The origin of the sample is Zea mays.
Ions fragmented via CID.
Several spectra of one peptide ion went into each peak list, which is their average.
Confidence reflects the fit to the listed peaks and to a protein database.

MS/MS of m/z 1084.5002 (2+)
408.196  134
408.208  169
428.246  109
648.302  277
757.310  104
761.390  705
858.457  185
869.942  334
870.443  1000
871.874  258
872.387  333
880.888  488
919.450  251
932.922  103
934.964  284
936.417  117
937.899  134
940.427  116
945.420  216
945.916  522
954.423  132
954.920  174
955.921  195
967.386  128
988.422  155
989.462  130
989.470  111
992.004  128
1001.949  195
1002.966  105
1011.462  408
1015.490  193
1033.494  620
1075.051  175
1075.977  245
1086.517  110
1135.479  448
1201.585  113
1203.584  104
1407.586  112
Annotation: 408.21 -> y3, 967.39 -> y8, 1135.48 -> y10, 1407.59 -> y13, 648.30 -> b5, 761.39 -> b6, 919.45 -> b8, 1033.49 -> b9, 1201.59 -> b11, 880.89 -> b16++, 954.42 -> b17++, 1015.49 -> b9-H2O, 871.87 -> b16-H2O++, 872.39 -> b16-NH3++, 945.42 -> b17-H2O++, 945.92 -> b17-NH3++, 1001.95 -> b18-H2O++, 1075.98 -> precursor-NH3++, 954.92 -> b17++ isotope
Match: HLFSYIGTNPANDDNTFIE
Certainty: 0.90
Other contenders: none close